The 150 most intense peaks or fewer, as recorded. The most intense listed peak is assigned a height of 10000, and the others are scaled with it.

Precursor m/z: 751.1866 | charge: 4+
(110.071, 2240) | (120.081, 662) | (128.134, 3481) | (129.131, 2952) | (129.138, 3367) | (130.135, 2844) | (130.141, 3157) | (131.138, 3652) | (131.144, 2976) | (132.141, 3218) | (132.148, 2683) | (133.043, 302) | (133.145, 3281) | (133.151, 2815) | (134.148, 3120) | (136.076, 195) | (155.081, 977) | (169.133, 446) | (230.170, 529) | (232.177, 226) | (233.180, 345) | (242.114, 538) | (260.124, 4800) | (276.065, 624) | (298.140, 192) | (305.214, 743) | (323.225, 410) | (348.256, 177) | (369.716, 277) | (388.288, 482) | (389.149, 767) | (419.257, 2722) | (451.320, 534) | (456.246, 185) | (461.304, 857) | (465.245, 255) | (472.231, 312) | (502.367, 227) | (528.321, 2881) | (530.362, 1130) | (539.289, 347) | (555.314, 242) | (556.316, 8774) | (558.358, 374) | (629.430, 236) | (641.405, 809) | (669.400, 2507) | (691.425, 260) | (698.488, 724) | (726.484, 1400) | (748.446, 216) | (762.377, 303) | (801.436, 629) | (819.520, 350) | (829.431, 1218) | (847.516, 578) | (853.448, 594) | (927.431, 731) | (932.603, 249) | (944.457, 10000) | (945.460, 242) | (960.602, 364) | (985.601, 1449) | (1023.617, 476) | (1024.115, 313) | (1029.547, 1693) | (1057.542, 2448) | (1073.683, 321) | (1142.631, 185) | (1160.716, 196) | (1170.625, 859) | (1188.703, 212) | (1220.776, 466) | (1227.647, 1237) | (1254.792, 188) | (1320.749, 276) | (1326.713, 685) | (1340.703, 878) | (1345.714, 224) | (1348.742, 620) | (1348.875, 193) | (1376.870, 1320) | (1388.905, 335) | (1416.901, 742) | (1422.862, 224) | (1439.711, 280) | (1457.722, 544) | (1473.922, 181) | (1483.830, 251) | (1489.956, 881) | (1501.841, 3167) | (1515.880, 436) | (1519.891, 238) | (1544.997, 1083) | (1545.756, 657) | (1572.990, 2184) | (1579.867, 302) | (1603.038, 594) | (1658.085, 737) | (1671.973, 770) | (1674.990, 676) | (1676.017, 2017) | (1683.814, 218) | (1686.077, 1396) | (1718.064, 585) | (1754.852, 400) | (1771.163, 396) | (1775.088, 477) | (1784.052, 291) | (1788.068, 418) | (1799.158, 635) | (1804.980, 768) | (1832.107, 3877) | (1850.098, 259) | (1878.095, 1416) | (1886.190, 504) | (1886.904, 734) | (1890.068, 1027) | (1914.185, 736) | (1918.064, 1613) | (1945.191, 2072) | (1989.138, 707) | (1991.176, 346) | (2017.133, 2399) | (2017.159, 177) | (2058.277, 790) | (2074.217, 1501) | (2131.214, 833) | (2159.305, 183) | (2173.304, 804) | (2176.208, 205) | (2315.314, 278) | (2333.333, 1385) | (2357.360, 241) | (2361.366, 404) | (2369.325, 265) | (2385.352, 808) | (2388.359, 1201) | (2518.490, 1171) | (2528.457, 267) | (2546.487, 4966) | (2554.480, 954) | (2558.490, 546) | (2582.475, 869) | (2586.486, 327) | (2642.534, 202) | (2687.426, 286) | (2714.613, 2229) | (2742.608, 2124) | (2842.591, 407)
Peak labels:
| m/z | ion |
|---|---|
| 260.124 | y(3) +PGS |
| 456.246 | y(5) +PV |
| 985.601 | y(7) +PK(tmtpro) |
| 1422.862 | y(11) |
| 1676.017 | y(13) +PR |
| 1775.088 | y(14) +V |
| 1832.107 | y(15) +G |
| 1945.191 | y(16) +L |
| 2058.277 | y(17) +L |
| 2173.304 | y(18) +D |
| 2333.333 | y(19) +C(cam) |
| 419.257 | b(1) +(tmtpro)-N |
| 556.316 | b(2) +H |
| 669.400 | b(3) +L |
| 829.431 | b(4) +C(cam) |
| 944.457 | b(5) +D |
| 1057.542 | b(6) +L |
| 1170.625 | b(7) +L |
| 1227.647 | b(8) +G |
| 1326.713 | b(9) +V |
| 1579.867 | b(11) +PR |
| 1804.980 | b(13) +PQ |
| 1918.064 | b(14) +L |
| 2017.133 | b(15) +V |
| 2546.487 | b(17) +PK(tmtpro) |
| 2742.608 | b(19) +PV |
| 242.114 | y(3)-H2O |
| 2315.314 | y(19)-H2O |
| 539.289 | b(2)-NH3 |
| 927.431 | b(5)-NH3 |
| 2528.457 | b(17)-H2O |
| 528.321 | a(2) |
| 641.405 | a(3) |
| 801.436 | a(4) |
| 1029.547 | a(6) |
| 1142.631 | a(7) |
| 1890.068 | a(14) |
| 1989.138 | a(15) |
| 2518.490 | a(17) |
| 2714.613 | a(19) |
| 155.081 | int. PG |
| 276.065 | int. C(cam)D |
| 389.149 | int. LC(cam)D |
| 502.367 | int. PK(tmtpro)-CO |
| 530.362 | int. PK(tmtpro) |
| 629.430 | int. VPK(tmtpro) |
| 691.425 | int. PRPQLV |
| 726.484 | int. VPK(tmtpro)P |
| 110.071 | H immonium |
| 133.043 | C(cam) immonium |
| 305.214 | whole tag |
| 128.134 | reporter |
| 129.131 | reporter |
| 129.138 | reporter |
| 130.135 | reporter |
| 130.141 | reporter |
| 131.138 | reporter |
| 131.144 | reporter |
| 132.141 | reporter |
| 132.148 | reporter |
| 133.145 | reporter |
| 133.151 | reporter |
| 134.148 | reporter |
| 945.460 | b(5) 13C |
Best candidate: (tmtpro)-NHLC(cam)DLLGVPRPQLVPK(tmtpro)PVPGS 0.99
Modifications: a TMTpro tag on the N-terminus, carbamidomethylation on C4 and a TMTpro tag on K17
Error: -0.6 ppm
Intensity explained: 72%
Protein match: Tubulin-specific chaperone D (rCG_35584, A6HLP7)
Residues: 1151-1172
Taxon: Rattus norvegicus
Observed mass: 3000.717 Da
Residues the ladder does not order: P10-R11, P12-Q13, P16-K17, P18-V19, P20-S22

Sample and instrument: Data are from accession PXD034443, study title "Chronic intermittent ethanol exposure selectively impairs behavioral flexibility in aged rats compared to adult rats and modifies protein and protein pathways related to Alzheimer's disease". The material is from Rattus norvegicus. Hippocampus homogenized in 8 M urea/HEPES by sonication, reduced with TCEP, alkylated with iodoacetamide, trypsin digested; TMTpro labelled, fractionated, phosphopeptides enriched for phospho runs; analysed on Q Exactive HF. Conditions of this sample: material: hippocampus; time: aged (70 weeks old at start); tmt mix: ethanol gavage and water gavage rats; fraction: 21. The digest was prepared with trypsin. Mass spectrometer used: Q Exactive HF.